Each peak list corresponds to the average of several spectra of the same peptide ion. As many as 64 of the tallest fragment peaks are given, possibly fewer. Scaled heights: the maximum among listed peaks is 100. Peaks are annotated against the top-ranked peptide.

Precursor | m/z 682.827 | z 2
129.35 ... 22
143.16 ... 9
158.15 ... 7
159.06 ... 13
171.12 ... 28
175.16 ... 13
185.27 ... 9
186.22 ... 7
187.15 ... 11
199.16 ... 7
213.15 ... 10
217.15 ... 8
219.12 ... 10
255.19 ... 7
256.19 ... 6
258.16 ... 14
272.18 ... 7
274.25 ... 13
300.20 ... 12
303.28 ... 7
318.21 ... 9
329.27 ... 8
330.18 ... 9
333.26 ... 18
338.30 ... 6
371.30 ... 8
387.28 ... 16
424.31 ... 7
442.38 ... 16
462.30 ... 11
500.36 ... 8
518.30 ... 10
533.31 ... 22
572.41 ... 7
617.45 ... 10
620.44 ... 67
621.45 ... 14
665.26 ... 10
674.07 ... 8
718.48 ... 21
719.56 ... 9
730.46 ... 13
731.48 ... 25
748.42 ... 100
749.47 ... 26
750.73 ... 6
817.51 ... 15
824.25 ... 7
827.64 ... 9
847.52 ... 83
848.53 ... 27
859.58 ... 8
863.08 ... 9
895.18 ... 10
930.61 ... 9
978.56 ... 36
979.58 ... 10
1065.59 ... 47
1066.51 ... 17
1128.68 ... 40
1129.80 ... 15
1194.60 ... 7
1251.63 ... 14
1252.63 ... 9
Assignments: 143.16 is a2+ | 158.15 is y1-NH3+ | 171.12 is b2+ | 175.16 is y1+ | 272.18 is a3+ | 300.20 is b3+ | 333.26 is y3+ | 387.28 is b4+ | 424.31 is y8++ | 462.30 is y4+ | 500.36 is b5-H2O+ | 518.30 is b5+ | 533.31 is y5+ | 617.45 is b6+ | 620.44 is y6+ | 621.45 is y6+ 13C | 674.07 is precursor-H2O++ | 730.46 is y7-H2O+ | 748.42 is y7+ | 749.47 is y7+ 13C | 847.52 is y8+ | 848.53 is y8+ 13C | 978.56 is y9+ | 979.58 is y9+ 13C | 1065.59 is y10+ | 1066.51 is y10+ 13C | 1194.60 is y11+ | 1251.63 is y12+ | 1252.63 is y12+ 13C
Match: LGESMVQSAEGTR
Confidence: secure
Other possibilities: none
Modified residues: none
Theoretical neutral mass: 1363.6402 Da
Intensity explained: 62%
Backbone bonds with an ion: 11 of 12

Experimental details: Sample source (organism): Zea mays. Acquired with HCD fragmentation. The fragment scans are low resolution (about ±0.5 m/z).